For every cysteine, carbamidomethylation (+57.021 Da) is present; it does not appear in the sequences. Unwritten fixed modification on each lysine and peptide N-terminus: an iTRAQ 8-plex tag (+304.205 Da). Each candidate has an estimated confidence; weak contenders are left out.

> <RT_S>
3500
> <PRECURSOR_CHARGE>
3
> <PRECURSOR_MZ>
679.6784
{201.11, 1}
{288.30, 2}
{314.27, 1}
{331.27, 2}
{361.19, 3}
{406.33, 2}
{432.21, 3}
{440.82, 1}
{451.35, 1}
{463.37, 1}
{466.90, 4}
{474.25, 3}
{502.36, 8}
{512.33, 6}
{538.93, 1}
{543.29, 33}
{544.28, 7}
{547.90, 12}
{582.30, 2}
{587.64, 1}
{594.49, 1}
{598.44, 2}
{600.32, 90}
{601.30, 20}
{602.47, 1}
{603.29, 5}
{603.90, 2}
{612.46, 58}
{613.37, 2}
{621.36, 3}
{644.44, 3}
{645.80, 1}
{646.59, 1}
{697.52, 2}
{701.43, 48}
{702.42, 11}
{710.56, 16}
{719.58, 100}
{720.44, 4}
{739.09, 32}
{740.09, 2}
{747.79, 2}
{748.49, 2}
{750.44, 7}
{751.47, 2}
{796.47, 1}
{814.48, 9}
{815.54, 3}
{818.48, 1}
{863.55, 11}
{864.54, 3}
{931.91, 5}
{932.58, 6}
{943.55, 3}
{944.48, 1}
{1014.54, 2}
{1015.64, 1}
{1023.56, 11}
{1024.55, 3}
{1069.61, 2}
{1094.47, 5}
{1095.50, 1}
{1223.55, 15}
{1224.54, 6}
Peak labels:
* 331.27 = y3+
* 543.29 = y5+
* 600.32 = y6+
* 701.43 = y7+
* 814.48 = y8+
* 943.55 = y9+
* 1014.54 = y10+
* 644.44 = y12++
* 406.33 = b1+
* 621.36 = b4+
* 750.44 = b5+
* 863.55 = b6+
* 1023.56 = b7+
* 1094.47 = b8+
* 547.90 = b8++
* 1223.55 = b9+
* 612.46 = b9++
* 719.58 = b11++
* 931.91 = b16++
* 710.56 = b11-H2O++
* 739.09 = b12-H2O++
* 544.28 = y5+ 13C
* 601.30 = y6+ 13C
* 702.42 = y7+ 13C
* 751.47 = b5+ 13C
* 815.54 = y8+ 13C
* 864.54 = b6+ 13C
* 944.48 = y9+ 13C
* 1015.64 = y10+ 13C
* 1024.55 = b7+ 13C
* 1095.50 = b8+ 13C
* 1224.54 = b9+ 13C
Rank 1: TGSAELCAEITGPDGVR 99%
Mods: only the fixed ones | Share of listed intensity explained: 87% | Protein: RING-type E3 ubiquitin transferase (Trim3, G3V8D6) | Residues: 363-379 | Observed mass: 2036.013 Da | Order not fixed by the main ion series: G2-A4, P13-D14, G15-V16

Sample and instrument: The material is from Rattus rattus. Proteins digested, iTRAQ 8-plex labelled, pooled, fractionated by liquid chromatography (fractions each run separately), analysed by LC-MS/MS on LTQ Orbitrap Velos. The sample: material: INS-1E insulinoma cells; strain: INS-1E. Protein cleavage by trypsin. Spectra from LTQ Orbitrap Velos, fragmentation method CID. The fragment scans are low resolution (about ±0.5 m/z).